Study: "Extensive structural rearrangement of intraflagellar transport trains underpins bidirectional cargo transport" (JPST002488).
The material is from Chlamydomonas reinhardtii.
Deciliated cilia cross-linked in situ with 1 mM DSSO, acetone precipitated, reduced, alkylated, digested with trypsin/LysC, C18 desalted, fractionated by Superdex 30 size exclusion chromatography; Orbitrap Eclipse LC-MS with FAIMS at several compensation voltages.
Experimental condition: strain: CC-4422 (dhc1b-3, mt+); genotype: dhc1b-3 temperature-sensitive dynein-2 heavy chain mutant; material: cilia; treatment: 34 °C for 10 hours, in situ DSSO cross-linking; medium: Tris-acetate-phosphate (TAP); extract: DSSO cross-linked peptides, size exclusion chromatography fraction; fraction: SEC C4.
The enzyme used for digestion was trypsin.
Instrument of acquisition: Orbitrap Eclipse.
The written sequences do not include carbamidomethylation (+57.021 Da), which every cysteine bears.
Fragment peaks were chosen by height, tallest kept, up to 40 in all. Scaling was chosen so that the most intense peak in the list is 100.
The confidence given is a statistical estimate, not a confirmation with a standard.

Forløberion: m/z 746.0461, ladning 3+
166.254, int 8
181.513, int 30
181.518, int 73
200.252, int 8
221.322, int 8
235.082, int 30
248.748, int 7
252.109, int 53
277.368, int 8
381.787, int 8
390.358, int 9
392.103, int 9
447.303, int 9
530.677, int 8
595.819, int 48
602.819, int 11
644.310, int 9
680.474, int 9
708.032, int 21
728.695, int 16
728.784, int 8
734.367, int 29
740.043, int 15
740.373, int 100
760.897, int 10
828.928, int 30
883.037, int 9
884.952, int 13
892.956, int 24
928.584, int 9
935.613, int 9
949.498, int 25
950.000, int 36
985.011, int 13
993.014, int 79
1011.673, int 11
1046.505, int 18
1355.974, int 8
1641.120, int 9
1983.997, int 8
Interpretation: NHSLQHTLDGERGTVMTALR
Estimated probability: 0.90
Modified residues: none
Chemical formula: C92H154N32O31S
Calculated monoisotopic mass: 2235.1178 Da
Explained intensity: 57%
Bond coverage: 6 of 19
Protein match: Uncharacterized protein (CHLRE_02g091900v5, A0A2K3E1D8)
Position in protein: 765-784
Ions assigned:
parent-NH3+++: 740.373
y18++: 993.014
b2: 252.109
y11++: 595.819
y17++ iso1: 950.000
y15++: 828.928
b2-NH3: 235.082
y17++: 949.498
y16++: 892.956
y19+++: 708.032
b9: 1046.505
parent-H2O+++: 740.043